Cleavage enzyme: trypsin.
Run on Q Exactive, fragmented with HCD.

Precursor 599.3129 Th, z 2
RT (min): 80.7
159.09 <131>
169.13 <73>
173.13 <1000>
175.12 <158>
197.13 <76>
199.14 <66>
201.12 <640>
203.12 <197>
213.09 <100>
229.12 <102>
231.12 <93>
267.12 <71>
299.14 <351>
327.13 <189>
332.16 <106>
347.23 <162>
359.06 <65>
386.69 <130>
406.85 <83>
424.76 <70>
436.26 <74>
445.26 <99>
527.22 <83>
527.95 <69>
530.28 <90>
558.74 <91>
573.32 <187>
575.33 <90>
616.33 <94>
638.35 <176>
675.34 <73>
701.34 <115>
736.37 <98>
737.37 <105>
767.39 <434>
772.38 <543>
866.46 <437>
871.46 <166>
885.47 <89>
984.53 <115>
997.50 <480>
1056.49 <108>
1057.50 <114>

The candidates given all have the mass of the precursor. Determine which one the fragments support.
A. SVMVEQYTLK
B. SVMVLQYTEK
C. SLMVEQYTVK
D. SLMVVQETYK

SLMVEQYTVK, labeled C. Number of matched b and y ions: 0 for A, 0 for B, 7 for C and 5 for D.

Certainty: 99%
Explained peaks:
ion	m/z
y3 +TVK	347.23
y5 +QY	638.35
y6 +E	767.39
y7 +V	866.46
y8 +M	997.50
b2 +SL	201.12
b3 +M	332.16
a2	173.13
internal-MV-CO	203.12
internal-VE	229.12
internal-MV	231.12